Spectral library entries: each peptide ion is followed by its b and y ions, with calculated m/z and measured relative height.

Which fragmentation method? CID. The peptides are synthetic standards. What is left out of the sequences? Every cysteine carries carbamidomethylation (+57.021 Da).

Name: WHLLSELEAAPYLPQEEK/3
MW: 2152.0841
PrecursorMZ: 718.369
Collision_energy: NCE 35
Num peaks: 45
203.1026 1 y3²⁺
219.1184 1 b3²⁺
267.1319 1 y4²⁺
275.6605 1 b4²⁺
276.1554 2 y2
315.6583 2 y5²⁺
319.1765 1 b5²⁺
324.1455 1 b2
372.2003 2 y6²⁺
405.1980 1 y3
437.2296 2 b3
440.2398 2 b7²⁺
502.2584 51 y8²⁺
504.7611 11 b8²⁺
533.2566 2 y4
537.7769 6 y9²⁺
540.2797 42 b9²⁺
550.3137 2 b4
573.2955 3 y10²⁺
575.7982 88 b10²⁺
624.3246 5 b11²⁺
630.3093 29 y5
637.3456 3 b5
694.3588 2 y12²⁺
705.8563 8 b12²⁺
743.3934 10 y6
758.8801 1 y13²⁺
762.3983 22 b13²⁺
766.3882 4 b6
802.3961 1 y14²⁺
874.9540 1 b15²⁺
879.4723 3 b7
906.4567 7 y7
915.4802 1 y16²⁺
939.4753 2 b16²⁺
1003.5095 100 y8
1008.5149 4 b8
1074.5466 4 y9
1079.5520 5 b9
1145.5837 1 y10
1150.5891 27 b10
1247.6418 1 b11
1274.6263 1 y11
1410.7052 1 b12
1523.7893 1 b13

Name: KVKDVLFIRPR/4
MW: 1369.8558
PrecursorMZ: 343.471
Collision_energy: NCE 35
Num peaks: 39
119.4267 1 b3³⁺
136.5895 1 y2²⁺
143.4291 1 y3³⁺
175.1190 4 y1
178.6364 1 b3²⁺
181.1238 1 y4³⁺
214.6400 1 y3²⁺
228.1707 10 b2
228.4865 10 b6³⁺
230.1466 2 y5³⁺
236.1499 5 b4²⁺
267.8413 7 y6³⁺
271.1821 14 y4²⁺
272.1717 8 y2
277.5093 9 b7³⁺
285.6841 2 b5²⁺
300.8641 4 y7³⁺
315.2040 2 b8³⁺
339.2064 1 y8³⁺
342.2262 1 b6²⁺
344.7163 19 y5²⁺
356.2656 2 b3
367.2377 1 b9³⁺
381.9048 8 y9³⁺
399.5887 1 b10³⁺
401.2583 100 y6²⁺
414.9276 69 y10³⁺
428.2728 2 y3
450.7925 44 y7²⁺
471.2926 1 b4
472.3024 1 b8²⁺
508.3060 20 y8²⁺
541.3569 1 y4
550.3530 1 b9²⁺
570.3610 1 b5
572.3535 6 y9²⁺
683.4450 1 b6
688.4253 1 y5
801.5094 1 y6

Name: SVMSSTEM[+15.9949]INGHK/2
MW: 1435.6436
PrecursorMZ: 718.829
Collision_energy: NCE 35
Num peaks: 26
284.1717 1 y2
318.1482 3 b3
341.1932 6 y3
358.1814 1 y6²⁺
405.1802 5 b4
455.2361 15 y4
473.2266 2 y8²⁺
492.2122 1 b5
516.7426 7 y9²⁺
560.2586 31 y10²⁺
568.3202 10 y5
625.7788 100 y11²⁺
645.7763 1 b12²⁺
675.3130 4 y12²⁺
715.3556 1 y6
722.3026 1 b7
844.3982 19 y7
869.3380 5 b8
945.4459 24 y8
982.4220 4 b9
1032.4779 27 y9
1096.4650 4 b10
1119.5099 31 y10
1153.4863 1 b11
1250.5504 15 y11
1290.5453 9 b12

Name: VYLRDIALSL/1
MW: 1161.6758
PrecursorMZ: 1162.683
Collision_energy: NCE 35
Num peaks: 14
332.2180 1 y3
376.2231 4 b3
403.2551 1 y4
516.3392 4 y5
532.3242 35 b4
631.3661 3 y6
647.3511 100 b5
760.4352 15 b6
787.4672 16 y7
831.4723 27 b7
900.5513 20 y8
944.5564 62 b8
1031.5884 72 b9
1063.6146 7 y9

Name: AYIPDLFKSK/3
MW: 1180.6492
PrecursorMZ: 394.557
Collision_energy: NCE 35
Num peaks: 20
147.1128 1 y1
235.1077 15 b2
255.1577 1 y4²⁺
311.6998 2 y5²⁺
348.1918 4 b3
362.2398 1 y3
369.2133 1 y6²⁺
417.7396 24 y7²⁺
445.2445 1 b4
474.2816 100 y8²⁺
474.7631 100 b8²⁺
509.3082 1 y4
518.2791 1 b9²⁺
555.8134 8 y9²⁺
560.2715 1 b5
622.3923 1 y5
673.3555 1 b6
737.4192 1 y6
820.4240 1 b7
834.4720 1 y7